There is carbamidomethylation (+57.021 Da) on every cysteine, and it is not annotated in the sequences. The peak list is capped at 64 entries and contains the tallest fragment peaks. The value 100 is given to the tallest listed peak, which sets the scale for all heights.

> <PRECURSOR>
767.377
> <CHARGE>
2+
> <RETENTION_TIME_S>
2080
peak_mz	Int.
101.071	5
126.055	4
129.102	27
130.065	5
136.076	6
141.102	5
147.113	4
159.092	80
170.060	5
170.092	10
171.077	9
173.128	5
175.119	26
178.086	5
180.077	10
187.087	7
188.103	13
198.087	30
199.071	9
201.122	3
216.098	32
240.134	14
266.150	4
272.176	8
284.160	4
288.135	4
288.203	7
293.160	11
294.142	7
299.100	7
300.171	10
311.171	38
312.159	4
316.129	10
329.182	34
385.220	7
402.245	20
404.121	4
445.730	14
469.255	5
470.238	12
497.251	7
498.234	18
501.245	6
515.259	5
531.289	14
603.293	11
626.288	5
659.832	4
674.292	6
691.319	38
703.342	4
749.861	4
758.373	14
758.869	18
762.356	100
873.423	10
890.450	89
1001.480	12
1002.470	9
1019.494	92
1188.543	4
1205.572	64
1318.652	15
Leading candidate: QSLWEKACENLR
ID confidence: 99%
PTMs: only the fixed ones
Intensity explained: 85%
Bond coverage: 11 of 11
Measured neutral mass: 1532.739 Da
Annotated peaks: {"a1+": 101.071, "W immonium": 159.092, "internal SL-CO": 173.128, "y1+": 175.119, "a2+": 188.103, "b2-H2O+": 198.087, "b2-NH3+": 199.071, "internal SL": 201.122, "b2+": 216.098, "internal LW-CO": 272.176, "internal WE-CO": 288.135, "y2+": 288.203, "internal LW": 300.171, "b3-H2O+": 311.171, "b3-NH3+": 312.159, "internal WE": 316.129, "b3+": 329.182, "y3-NH3+": 385.220, "y3+": 402.245, "internal CEN": 404.121, "y7++": 445.730, "b4-H2O+": 497.251, "b4-NH3+": 498.234, "y8-H2O++": 501.245, "b4+": 515.259, "y4+": 531.289, "y9++": 603.293, "b5-H2O+": 626.288, "y10++": 659.832, "y5-NH3+": 674.292, "y5+": 691.319, "y11++": 703.342, "precursor-H2O++": 758.373, "precursor-NH3++": 758.869, "y6+": 762.356, "y7-NH3+": 873.423, "y7+": 890.450, "y8-H2O+": 1001.480, "y8-NH3+": 1002.470, "y8+": 1019.494, "y9-NH3+": 1188.543, "y9+": 1205.572, "y10+": 1318.652}

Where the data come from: Sample details: run type: standard. Precursors were fragmented using HCD. No biological sample was used; the peptides were synthesised.